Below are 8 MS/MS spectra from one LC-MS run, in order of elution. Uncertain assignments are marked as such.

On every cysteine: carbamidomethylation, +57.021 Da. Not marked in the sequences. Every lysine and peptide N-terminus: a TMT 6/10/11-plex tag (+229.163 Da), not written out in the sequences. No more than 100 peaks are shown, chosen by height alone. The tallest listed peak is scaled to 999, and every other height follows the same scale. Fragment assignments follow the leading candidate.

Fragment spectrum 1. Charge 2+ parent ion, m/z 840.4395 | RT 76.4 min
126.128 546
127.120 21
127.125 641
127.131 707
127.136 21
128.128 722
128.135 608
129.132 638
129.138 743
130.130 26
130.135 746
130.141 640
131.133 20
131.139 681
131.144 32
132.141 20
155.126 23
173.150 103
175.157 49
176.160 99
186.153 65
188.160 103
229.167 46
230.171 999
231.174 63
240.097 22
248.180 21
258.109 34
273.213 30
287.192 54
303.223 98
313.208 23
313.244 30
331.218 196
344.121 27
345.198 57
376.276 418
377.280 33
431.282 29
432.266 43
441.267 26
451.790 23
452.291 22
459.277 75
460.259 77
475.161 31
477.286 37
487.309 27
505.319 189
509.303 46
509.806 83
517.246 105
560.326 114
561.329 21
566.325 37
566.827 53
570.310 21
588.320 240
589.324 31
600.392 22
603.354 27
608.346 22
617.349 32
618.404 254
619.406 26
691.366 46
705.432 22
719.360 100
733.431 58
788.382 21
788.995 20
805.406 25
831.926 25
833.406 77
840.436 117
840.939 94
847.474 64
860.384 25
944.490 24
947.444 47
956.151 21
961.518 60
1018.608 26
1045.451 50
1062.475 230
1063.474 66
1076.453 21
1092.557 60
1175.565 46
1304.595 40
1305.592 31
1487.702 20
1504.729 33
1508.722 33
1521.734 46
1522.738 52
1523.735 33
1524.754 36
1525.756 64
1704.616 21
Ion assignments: y1 +K (376.276) | y2 +E (505.319) | y3 +L (618.404) | y4 +D (733.431) | y5 +N (847.474) | y6 +N (961.518) | y7 +M (1092.557) | b1 +T (331.218) | b2 +Q (459.277) | b3 +Q[Deamidated] (588.320) | b4 +M (719.360) | b5 +N (833.406) | b6 +N (947.444) | b7 +D (1062.475) | b8 +L (1175.565) | b9 +E (1304.595) | y2-H2O (487.309) | y3-H2O (600.392) | y6-NH3 (944.490) | b2-H2O (441.267) | b3-H2O (570.310) | b7-NH3 (1045.451) | a1 (303.223) | a2 (431.282) | a3 (560.326) | a4 (691.366) | a5 (805.406) | parent-NH3++ (831.926) | parent++ (840.436) | QQ[Deamidated] internal (258.109) | NND internal (344.121) | MNND internal (475.161) | cleaved tag (230.171) | reporter ion (126.128) | reporter ion (127.120) | reporter ion (127.125) | reporter ion (127.131) | reporter ion (127.136) | reporter ion (128.128) | reporter ion (128.135) | reporter ion (129.132) | reporter ion (129.138) | reporter ion (130.130) | reporter ion (130.135) | reporter ion (130.141) | reporter ion (131.133) | reporter ion (131.139) | reporter ion (131.144) | reporter ion iso1 (132.141) | cleaved tag iso1 (231.174) | y1 iso1 (377.280) | a3 iso1 (561.329) | b3 iso1 (589.324) | y3 iso1 (619.406) | parent++ iso1 (840.939) | b7 iso1 (1063.474) | b9 iso1 (1305.592)
Best hit: TQQ[Deamidated]MNNDLEK - 0.95 or TQ[Deamidated]QMNNDLEK - 0.05
The doubt is over which residue is modified.
Formula: C64[13C]8H120N16[15N]2O25S; Residues whose order the peaks leave open: none

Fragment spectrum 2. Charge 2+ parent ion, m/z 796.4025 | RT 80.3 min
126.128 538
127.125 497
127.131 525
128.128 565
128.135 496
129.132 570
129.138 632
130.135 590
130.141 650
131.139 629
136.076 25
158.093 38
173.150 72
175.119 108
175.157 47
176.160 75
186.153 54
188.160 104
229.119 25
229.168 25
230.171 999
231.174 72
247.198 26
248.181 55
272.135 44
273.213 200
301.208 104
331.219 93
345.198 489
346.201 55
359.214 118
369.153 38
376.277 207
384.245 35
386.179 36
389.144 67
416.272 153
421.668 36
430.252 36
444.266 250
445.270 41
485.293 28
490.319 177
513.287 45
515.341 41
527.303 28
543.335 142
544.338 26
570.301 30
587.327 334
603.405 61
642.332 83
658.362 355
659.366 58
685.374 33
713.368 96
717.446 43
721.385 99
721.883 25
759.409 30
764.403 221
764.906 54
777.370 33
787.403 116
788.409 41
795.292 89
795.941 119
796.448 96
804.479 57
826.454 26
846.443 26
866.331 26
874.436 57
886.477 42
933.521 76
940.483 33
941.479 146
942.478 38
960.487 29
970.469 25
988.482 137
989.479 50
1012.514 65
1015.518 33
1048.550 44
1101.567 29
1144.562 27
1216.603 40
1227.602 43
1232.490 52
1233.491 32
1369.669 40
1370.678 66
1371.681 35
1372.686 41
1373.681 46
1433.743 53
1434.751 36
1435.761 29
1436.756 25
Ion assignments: y1 +R (175.119) | y5 (587.327) | y8 +AID (886.477) | y9 +E (1015.518) | y10 +Q[Deamidated] (1144.562) | b1 +A (301.208) | b5 (777.370) | y1-NH3 (158.093) | y2-NH3 (272.135) | y3-NH3 (386.179) | y5-NH3 (570.301) | y11-CH4SO (1227.602) | b2-CH4SO (384.245) | b3-CH4SO (513.287) | b4-CH4SO (642.332) | b5-CH4SO (713.368) | b6-CH4SO (826.454) | b7-CH4SO (941.479) | b8-CH4SO (1012.514) | a1 (273.213) | parent-CH4SO++ (764.403) | parent-H2O++ (787.403) | cleaved tag (230.171) | reporter ion (126.128) | reporter ion (127.125) | reporter ion (127.131) | reporter ion (128.128) | reporter ion (128.135) | reporter ion (129.132) | reporter ion (129.138) | reporter ion (130.135) | reporter ion (130.141) | reporter ion (131.139) | cleaved tag iso1 (231.174) | parent-CH4SO++ iso1 (764.906) | b7-CH4SO iso1 (942.478)
Best hit: AM[Oxidation]Q[Deamidated]EAIDAINNR - 0.99
Formula: C62[13C]4H111N18[15N]O24S; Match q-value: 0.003; Residues whose order the peaks leave open: I6-D7, A8-N11

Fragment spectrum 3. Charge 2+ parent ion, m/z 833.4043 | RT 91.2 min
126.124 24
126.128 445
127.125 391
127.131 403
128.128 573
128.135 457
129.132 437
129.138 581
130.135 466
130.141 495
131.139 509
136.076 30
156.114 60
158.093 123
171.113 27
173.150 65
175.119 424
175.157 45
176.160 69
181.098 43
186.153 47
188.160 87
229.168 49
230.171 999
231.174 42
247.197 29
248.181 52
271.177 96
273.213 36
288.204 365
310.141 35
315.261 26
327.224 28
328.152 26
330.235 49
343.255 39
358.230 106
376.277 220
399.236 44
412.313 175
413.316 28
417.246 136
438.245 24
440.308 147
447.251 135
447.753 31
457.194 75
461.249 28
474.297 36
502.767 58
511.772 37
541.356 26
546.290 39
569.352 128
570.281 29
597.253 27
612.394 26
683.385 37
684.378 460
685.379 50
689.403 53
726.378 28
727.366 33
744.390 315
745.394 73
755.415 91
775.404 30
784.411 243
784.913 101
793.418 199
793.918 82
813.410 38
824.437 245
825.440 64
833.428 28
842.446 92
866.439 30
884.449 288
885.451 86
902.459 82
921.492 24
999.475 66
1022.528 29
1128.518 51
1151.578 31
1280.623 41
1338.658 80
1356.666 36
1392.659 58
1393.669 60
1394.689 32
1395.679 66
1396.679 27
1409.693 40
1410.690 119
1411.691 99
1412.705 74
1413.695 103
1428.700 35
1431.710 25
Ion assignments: y1 +R (175.119) | y2 +L (288.204) | y3 +E (417.246) | y4 +E (546.290) | y6 +PT (744.390) | b1 +P (327.224) | b2 +I (440.308) | b3 +E (569.352) | b4 +D (684.378) | b5 +A (755.415) | y1-NH3 (158.093) | y2-NH3 (271.177) | y3-H2O (399.236) | y6-H2O (726.378) | y6-NH3 (727.366) | y7-H3PO4 (813.410) | y8-H3PO4 (884.449) | y9-H3PO4 (999.475) | y10-H3PO4 (1128.518) | b6-H3PO4 (824.437) | b7-H3PO4 (921.492) | b9-H3PO4 (1151.578) | b10-H3PO4 (1280.623) | a2 (412.313) | a3 (541.356) | parent-H3PO4++ (784.411) | PTE-H2O internal (310.141) | PTE internal (328.152) | PTEE internal (457.194) | PTEEL internal (570.281) | cleaved tag (230.171) | reporter ion (126.124) | reporter ion (126.128) | reporter ion (127.125) | reporter ion (127.131) | reporter ion (128.128) | reporter ion (128.135) | reporter ion (129.132) | reporter ion (129.138) | reporter ion (130.135) | reporter ion (130.141) | reporter ion (131.139) | cleaved tag iso1 (231.174) | a2 iso1 (413.316) | b4 iso1 (685.379) | y6 iso1 (745.394) | parent-H3PO4++ iso1 (784.913) | b6-H3PO4 iso1 (825.440) | y8-H3PO4 iso1 (885.451)
Best hit: PIEDAS[Phospho]PTEELR - 0.99
Formula: C65[13C]4H114N16[15N]O28P; Residues whose order the peaks leave open: P7-T8

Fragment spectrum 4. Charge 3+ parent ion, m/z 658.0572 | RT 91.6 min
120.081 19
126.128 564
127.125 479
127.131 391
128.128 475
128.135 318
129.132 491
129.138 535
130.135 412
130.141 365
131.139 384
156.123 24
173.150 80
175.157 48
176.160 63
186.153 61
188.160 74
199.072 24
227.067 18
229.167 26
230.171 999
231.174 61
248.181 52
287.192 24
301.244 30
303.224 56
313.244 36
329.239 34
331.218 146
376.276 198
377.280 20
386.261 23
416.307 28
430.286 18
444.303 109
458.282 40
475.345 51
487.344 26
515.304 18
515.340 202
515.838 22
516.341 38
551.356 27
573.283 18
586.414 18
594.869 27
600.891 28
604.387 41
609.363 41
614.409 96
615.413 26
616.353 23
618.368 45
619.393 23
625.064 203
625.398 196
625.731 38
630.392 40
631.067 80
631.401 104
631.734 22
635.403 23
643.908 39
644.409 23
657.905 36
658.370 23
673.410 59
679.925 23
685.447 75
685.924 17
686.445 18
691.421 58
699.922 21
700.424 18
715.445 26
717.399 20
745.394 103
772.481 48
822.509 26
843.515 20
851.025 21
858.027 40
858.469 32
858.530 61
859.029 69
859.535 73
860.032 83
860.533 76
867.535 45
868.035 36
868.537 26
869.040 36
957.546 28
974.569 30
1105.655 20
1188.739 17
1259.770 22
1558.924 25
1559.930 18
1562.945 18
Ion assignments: y1 +K (376.276) | y2 +V (475.345) | y3 +E (604.387) | b1 +T (331.218) | b2 +L (444.303) | b3 +A (515.340) | b4 +V (614.409) | b5 +A (685.447) | b6 +S (772.481) | b7 +A (843.515) | b8++ +K (600.891) | y4-H3PO4 (673.410) | y6-H3PO4++ (551.356) | y7-H3PO4 (1188.739) | y7-H3PO4++ (594.869) | y8-H3PO4 (1259.770) | y8-H3PO4++ (630.392) | y9-H3PO4++ (679.925) | y10-H3PO4++ (715.445) | b9-H3PO4++ (635.403) | b10-H3PO4++ (699.922) | a1 (303.224) | a2 (416.307) | a3 (487.344) | a4 (586.414) | parent-H3PO4+++ (625.064) | cleaved tag (230.171) | reporter ion (126.128) | reporter ion (127.125) | reporter ion (127.131) | reporter ion (128.128) | reporter ion (128.135) | reporter ion (129.132) | reporter ion (129.138) | reporter ion (130.135) | reporter ion (130.141) | reporter ion (131.139) | cleaved tag iso1 (231.174) | y1 iso1 (377.280) | b3 iso1 (516.341) | b4 iso1 (615.413) | parent-H3PO4+++ iso1 (625.398) | parent-H3PO4+++ iso2 (625.731) | b5 iso1 (686.445) | b10-H3PO4++ iso1 (700.424)
Best hit: TLAVASAKS[Phospho]EVK with an M+1 precursor - 0.99
Formula: C76[13C]12H155N17[15N]3O27P; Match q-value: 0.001; Residues whose order the peaks leave open: none

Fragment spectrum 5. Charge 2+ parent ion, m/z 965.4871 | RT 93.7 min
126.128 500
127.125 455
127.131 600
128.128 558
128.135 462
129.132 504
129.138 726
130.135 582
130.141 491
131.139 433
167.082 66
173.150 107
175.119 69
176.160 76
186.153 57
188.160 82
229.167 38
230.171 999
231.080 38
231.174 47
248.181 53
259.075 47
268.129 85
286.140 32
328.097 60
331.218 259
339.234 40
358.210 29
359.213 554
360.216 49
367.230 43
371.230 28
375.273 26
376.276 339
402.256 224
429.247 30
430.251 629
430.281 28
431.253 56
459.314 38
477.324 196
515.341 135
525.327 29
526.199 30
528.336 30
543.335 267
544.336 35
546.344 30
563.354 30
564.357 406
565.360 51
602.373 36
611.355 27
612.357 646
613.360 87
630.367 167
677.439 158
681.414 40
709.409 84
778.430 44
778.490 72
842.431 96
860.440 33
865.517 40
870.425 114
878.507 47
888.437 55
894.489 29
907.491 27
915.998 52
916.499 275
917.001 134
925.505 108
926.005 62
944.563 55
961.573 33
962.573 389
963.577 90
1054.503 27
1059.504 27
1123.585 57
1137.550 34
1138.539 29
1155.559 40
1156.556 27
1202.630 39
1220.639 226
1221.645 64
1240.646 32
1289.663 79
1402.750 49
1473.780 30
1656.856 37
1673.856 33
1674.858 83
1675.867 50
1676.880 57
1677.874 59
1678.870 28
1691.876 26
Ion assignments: y1 +K (376.276) | y2 +T (477.324) | y3 +S (564.357) | y4 +I (677.439) | y5 +T (778.490) | y6 +S (865.517) | y7 +P (962.573) | b1 +E (359.213) | b2 +A (430.251) | b3 +L (543.335) | y2-H2O (459.314) | y3-H2O (546.344) | y7-H2O (944.563) | y9-NH3 (1202.630) | b3-H2O (525.327) | b4-H3PO4 (612.357) | b5-H3PO4 (709.409) | a1 (331.218) | a2 (402.256) | a3 (515.341) | PST-H2O internal (268.129) | PST internal (286.140) | cleaved tag (230.171) | reporter ion (126.128) | reporter ion (127.125) | reporter ion (127.131) | reporter ion (128.128) | reporter ion (128.135) | reporter ion (129.132) | reporter ion (129.138) | reporter ion (130.135) | reporter ion (130.141) | reporter ion (131.139) | cleaved tag iso1 (231.174) | b1 iso1 (360.216) | b2 iso1 (431.253) | b3 iso1 (544.336) | y3 iso1 (565.360) | b4-H3PO4 iso1 (613.360) | y7 iso1 (963.577)
Best hit: EALS[Phospho]PCPSTISTK with an M+1 precursor - 0.90
Formula: C74[13C]8H140N17[15N]2O29PS; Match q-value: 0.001; Residues whose order the peaks leave open: S4-C6

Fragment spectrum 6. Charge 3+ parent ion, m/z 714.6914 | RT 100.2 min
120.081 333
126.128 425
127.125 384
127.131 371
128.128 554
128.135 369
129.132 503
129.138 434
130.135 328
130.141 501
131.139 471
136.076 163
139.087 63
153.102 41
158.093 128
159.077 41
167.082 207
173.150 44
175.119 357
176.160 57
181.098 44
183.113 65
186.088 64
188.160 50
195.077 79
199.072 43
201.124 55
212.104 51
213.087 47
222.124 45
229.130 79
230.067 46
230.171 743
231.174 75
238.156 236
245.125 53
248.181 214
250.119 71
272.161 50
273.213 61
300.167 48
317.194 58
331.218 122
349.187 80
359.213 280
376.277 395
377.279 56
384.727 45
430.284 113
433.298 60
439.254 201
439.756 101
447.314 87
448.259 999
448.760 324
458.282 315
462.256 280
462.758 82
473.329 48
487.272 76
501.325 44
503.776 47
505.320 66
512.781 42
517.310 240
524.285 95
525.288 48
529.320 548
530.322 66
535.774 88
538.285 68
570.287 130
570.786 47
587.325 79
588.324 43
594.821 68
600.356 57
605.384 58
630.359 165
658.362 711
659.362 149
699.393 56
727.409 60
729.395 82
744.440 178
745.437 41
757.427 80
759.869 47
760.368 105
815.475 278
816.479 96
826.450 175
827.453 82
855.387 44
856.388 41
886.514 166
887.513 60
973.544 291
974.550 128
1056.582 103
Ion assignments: y1 +R (175.119) | y3 +AA (317.194) | y5 +SI (517.310) | y7 +NI (744.440) | y8 +A (815.475) | y9 +A (886.514) | y10 +S (973.544) | y10++ (487.272) | b1 +E (359.213) | b2 +V (458.282) | b3 +A (529.320) | b4 +E (658.362) | b5 +V (757.427) | y1-NH3 (158.093) | y2-NH3 (229.130) | y3-NH3 (300.167) | y7-NH3 (727.409) | y11-CH4SO (1056.582) | b6-H3PO4 (826.450) | a1 (331.218) | a3 (501.325) | SIA internal (272.161) | cleaved tag (230.171) | reporter ion (126.128) | reporter ion (127.125) | reporter ion (127.131) | reporter ion (128.128) | reporter ion (128.135) | reporter ion (129.132) | reporter ion (129.138) | reporter ion (130.135) | reporter ion (130.141) | reporter ion (131.139) | cleaved tag iso1 (231.174) | b3 iso1 (530.322) | b4 iso1 (659.362) | y7 iso1 (745.437) | y8 iso1 (816.479) | b6-H3PO4 iso1 (827.453) | y9 iso1 (887.513) | y10 iso1 (974.550)
Best hit: EVAEVS[Phospho]PM[Oxidation]SAANISIAAR with an M+1 precursor - 0.99
Formula: C84[13C]4H151N23[15N]O33PS; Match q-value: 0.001; Residues whose order the peaks leave open: S6-M8, N12-I13, S14-I15

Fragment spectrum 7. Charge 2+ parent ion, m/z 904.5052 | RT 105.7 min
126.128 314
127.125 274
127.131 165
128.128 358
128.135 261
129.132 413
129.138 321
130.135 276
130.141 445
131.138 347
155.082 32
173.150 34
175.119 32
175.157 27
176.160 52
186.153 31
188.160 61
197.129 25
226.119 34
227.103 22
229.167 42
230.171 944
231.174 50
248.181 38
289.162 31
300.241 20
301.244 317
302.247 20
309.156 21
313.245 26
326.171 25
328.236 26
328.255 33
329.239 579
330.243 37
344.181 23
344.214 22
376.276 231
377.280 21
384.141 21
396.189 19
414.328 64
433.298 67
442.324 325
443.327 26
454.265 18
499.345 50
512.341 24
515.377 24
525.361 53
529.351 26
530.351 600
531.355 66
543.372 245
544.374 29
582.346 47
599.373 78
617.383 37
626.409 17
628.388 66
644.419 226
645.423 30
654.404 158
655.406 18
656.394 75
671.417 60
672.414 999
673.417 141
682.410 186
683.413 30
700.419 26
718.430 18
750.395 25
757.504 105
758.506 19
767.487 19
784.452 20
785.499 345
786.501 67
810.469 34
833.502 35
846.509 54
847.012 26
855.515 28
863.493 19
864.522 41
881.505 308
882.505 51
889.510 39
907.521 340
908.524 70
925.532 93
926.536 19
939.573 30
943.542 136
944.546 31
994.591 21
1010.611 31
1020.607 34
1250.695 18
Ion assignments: y1 +K (376.276) | y2 +G (433.298) | y3 +P (530.351) | y4 +S (617.383) | y5 +T (718.430) | y8 +PGA (943.542) | b1 +V (329.239) | b2 +I (442.324) | y3-H2O (512.341) | y4-H2O (599.373) | y5-H2O (700.419) | y8-H2O (925.532) | b3-H3PO4 (525.361) | b4-H3PO4 (654.404) | b5-H3PO4 (767.487) | a1 (301.244) | a2 (414.328) | parent-H3PO4++ (855.515) | PGA internal (226.119) | cleaved tag (230.171) | reporter ion (126.128) | reporter ion (127.125) | reporter ion (127.131) | reporter ion (128.128) | reporter ion (128.135) | reporter ion (129.132) | reporter ion (129.138) | reporter ion (130.135) | reporter ion (130.141) | reporter ion (131.138) | cleaved tag iso1 (231.174) | a1 iso1 (302.247) | b1 iso1 (330.243) | y1 iso1 (377.280) | b2 iso1 (443.327) | y3 iso1 (531.355) | b4-H3PO4 iso1 (655.406) | y8-H2O iso1 (926.536) | y8 iso1 (944.546)
Best hit: VIT[Phospho]Q[Deamidated]IPGATSPGK - 0.90
Formula: C72[13C]8H137N16[15N]2O26P; Residues whose order the peaks leave open: T3-I5, P6-A8

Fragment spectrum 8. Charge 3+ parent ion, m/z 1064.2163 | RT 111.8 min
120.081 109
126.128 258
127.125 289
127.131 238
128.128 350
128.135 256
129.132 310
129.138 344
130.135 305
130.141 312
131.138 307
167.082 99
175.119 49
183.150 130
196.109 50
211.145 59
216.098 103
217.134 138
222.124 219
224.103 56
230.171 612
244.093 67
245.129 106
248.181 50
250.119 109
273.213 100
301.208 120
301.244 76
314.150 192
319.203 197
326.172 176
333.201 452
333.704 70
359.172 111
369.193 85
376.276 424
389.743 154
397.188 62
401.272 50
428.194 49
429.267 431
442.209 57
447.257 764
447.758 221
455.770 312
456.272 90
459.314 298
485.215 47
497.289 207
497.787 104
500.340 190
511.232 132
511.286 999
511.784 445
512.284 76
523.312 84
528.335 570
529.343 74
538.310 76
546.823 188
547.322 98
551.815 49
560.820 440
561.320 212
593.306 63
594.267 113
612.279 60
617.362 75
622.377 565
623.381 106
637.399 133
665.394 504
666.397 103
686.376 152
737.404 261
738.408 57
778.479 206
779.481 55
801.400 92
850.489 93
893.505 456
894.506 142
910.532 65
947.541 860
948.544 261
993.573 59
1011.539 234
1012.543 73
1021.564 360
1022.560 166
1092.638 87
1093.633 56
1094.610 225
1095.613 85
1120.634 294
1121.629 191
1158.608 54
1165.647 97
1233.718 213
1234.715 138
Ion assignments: y1 +K (376.276) | y2 +M[Oxidation] (523.312) | y3 +Y (686.376) | y4 +D (801.400) | y6 +PL (1011.539) | y7 +F (1158.608) | b1 +A (301.208) | b2 +Q (429.267) | b3 +V (528.335) | b4 +H (665.394) | b4++ (333.201) | b5 +L (778.479) | b5++ (389.743) | b6 +D (893.505) | b6++ (447.257) | b7 +Q (1021.564) | b7++ (511.286) | b8 +V (1120.634) | b8++ (560.820) | b9 +I (1233.718) | b9++ (617.362) | y2-CH4SO (459.314) | y3-CH4SO (622.377) | y4-CH4SO (737.404) | y5-CH4SO (850.489) | y6-CH4SO (947.541) | y7-CH4SO (1094.610) | y8-CH4SO (1165.647) | b8-H2O++ (551.815) | a1 (273.213) | a2 (401.272) | a3 (500.340) | a4 (637.399) | a7 (993.573) | a8 (1092.638) | PL-CO internal (183.150) | PL internal (211.145) | NT internal (216.098) | PF-CO internal (217.134) | DQ internal (244.093) | PF internal (245.129) | PLD internal (326.172) | PFN internal (359.172) | imm. F (120.081) | cleaved tag (230.171) | reporter ion (126.128) | reporter ion (127.125) | reporter ion (127.131) | reporter ion (128.128) | reporter ion (128.135) | reporter ion (129.132) | reporter ion (129.138) | reporter ion (130.135) | reporter ion (130.141) | reporter ion (131.138) | b4++ iso1 (333.704) | b6++ iso1 (447.758) | b7++ iso1 (511.784) | b7++ iso2 (512.284) | b3 iso1 (529.343) | b8++ iso1 (561.320) | y3-CH4SO iso1 (623.381) | b4 iso1 (666.397) | y4-CH4SO iso1 (738.408) | b5 iso1 (779.481) | b6 iso1 (894.506) | y6-CH4SO iso1 (948.544) | y6 iso1 (1012.543) | b7 iso1 (1022.560) | a8 iso1 (1093.633) | y7-CH4SO iso1 (1095.613) | b8 iso1 (1121.629) | b9 iso1 (1234.715)
Best hit: AQVHLDQVITS[Phospho]PFNTAFPLDYM[Oxidation]K with an M+1 precursor - 0.70 or AQVHLDQVITSPFNT[Phospho]AFPLDYM[Oxidation]K with an M+1 precursor - 0.15 or AQVHLDQVIT[Phospho]SPFNTAFPLDYM[Oxidation]K with an M+1 precursor - 0.10
The doubt is over which residue is modified.

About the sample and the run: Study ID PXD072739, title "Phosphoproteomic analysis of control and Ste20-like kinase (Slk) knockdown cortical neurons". The sample was sourced from Mus musculus. Sample details: material: cultured cortical neurons; time: 14-15 days in vitro; medium: Basal Medium Eagle with B-27, FBS, glucose, L-glutamine; extract: phosphopeptide enrichment; mixed conditions: control vector (channels 126-128C) and Slk knockdown shRNA (channels 129N-131). The proteins underwent trypsin digestion. Instrument used: Q Exactive. Fragmentation used: HCD.